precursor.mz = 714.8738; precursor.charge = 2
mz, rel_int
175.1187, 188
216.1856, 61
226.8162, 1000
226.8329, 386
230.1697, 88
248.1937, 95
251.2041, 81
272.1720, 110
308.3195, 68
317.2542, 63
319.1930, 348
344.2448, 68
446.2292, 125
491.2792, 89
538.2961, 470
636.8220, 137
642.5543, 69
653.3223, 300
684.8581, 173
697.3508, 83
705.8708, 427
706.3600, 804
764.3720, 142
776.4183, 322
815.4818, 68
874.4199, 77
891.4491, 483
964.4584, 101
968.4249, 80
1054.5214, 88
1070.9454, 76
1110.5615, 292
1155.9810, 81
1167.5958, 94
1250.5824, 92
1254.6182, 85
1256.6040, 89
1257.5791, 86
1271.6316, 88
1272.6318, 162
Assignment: [TMTpro]-READDYISR - 0.99
Monoisotopic mass: 1427.7329 Da; Explained intensity: 46%; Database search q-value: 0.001; Protein's organism: Bdellovibrio bacteriovorus
Ions assigned:
* 175.12 = y1
* 446.23 = b5^2
* 538.30 = y4
* 653.32 = y5
* 705.87 = p-18^2
* 706.36 = p-17^2
* 776.42 = b4
* 874.42 = b5-17
* 891.45 = b5
* 968.42 = y8
* 1054.52 = b6
* 1167.60 = b7
* 1254.62 = b8

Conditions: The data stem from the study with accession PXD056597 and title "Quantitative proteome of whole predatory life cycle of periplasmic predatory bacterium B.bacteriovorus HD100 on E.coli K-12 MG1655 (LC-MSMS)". Taxon: Bdellovibrio bacteriovorus HD100. Sample conditions: strain: HD100 and K-12 MG1655; material: cell pellet; genotype: wild type; medium: Ca/HEPES buffer. Proteins were subjected to digestion with trypsin. The instrument in this experiment was Orbitrap Fusion Lumos.